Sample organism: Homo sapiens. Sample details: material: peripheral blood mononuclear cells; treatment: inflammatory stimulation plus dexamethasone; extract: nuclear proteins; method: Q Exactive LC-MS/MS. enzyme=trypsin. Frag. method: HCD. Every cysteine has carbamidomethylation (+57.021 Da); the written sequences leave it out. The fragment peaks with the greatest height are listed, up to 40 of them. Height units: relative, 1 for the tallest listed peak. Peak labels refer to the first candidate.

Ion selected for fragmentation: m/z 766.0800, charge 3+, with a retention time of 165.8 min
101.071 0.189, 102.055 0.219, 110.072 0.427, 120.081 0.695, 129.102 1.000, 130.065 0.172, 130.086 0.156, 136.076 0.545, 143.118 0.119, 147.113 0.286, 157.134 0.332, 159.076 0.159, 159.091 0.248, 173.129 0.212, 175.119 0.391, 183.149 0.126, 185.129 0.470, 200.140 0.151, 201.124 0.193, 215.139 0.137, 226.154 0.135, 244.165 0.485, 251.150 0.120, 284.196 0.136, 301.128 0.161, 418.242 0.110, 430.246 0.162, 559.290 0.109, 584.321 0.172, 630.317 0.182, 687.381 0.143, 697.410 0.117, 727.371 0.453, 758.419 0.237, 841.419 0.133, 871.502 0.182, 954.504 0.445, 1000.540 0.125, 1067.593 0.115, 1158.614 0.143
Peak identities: 147.113 = y1; 244.165 = y2; 430.246 = y3; 559.290 = y4; 687.381 = y5; 758.419 = y6; 871.502 = y7; 1000.540 = y8; 1158.614 = y10; 185.129 = b2; 284.196 = b3; 584.321 = b5; 697.410 = b6; 954.504 = b8; 1067.593 = b9; 129.102 = y1-H2O; 130.086 = y1-NH3; 226.154 = y2-H2O; 157.134 = a2; 159.076 = int. AS; 200.140 = int. AK; 251.150 = int. HL; 301.128 = int. YH; 101.071 = immonium Q; 102.055 = immonium E; 110.072 = immonium H; 136.076 = immonium Y; 159.091 = immonium W
Peptide call: IAVYHLQELASAELAKEWPK, probability 99%
Molecular formula: C107H166N26O30
Calculated mass: 2295.2263 Da
Explained intensity: 71%
Cleavages seen: 15 of 19
Residues the ladder does not order: I1-A2, Y4-H5, Q7-E8, S11-A12